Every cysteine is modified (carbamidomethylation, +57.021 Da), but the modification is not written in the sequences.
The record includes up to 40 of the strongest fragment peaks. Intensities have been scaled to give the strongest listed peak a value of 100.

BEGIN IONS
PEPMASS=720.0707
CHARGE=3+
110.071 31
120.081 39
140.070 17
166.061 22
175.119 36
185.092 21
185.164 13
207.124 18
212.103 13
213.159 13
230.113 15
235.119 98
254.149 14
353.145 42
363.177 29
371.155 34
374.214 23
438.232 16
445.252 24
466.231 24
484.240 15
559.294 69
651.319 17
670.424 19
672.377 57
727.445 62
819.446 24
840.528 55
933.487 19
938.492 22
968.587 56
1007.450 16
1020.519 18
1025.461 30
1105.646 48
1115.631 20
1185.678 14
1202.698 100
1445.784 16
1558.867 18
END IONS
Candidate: QTGTLVLAGDPHQLGPVVISR - very high, 99%
Elemental formula: C95H160N28O29 | Intensity explained: 60% | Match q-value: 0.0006 | Precursor neutral mass: 2157.190 Da | Order not fixed by the main ion series: Q1-T2, G3-V6, A8-D10, P16-S20
Explained peaks: {"175.119": "y1", "670.424": "y6", "727.445": "y7", "840.528": "y8", "968.587": "y9", "1105.646": "y10", "1202.698": "y11", "1445.784": "y14", "1558.867": "y15", "230.113": "b2", "1185.678": "y11-NH3", "212.103": "b2-H2O", "371.155": "b4-NH3", "484.240": "b5-NH3", "938.492": "b10-H2O", "185.164": "LV-CO internal", "207.124": "PH-CO internal", "213.159": "LV internal", "235.119": "PH internal", "254.149": "GPV internal", "363.177": "PHQ internal", "110.071": "imm(H)"}

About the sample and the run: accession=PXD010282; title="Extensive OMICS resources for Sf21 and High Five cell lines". The study's record names Spodoptera frugiperda and Trichoplusia ni. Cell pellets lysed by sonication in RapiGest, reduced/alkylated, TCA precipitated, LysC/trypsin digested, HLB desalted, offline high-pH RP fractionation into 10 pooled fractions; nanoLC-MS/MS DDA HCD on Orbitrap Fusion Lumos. Recorded for this sample: strain: Sf21; material: cells; extract: tryptic peptides, high pH reversed-phase prefractionated; method: MaxQuant Andromeda peak list, HCD FTMS. Protease used: trypsin. Multiply charged fragments may be listed at their singly charged m/z, since the data were charge-deconvoluted.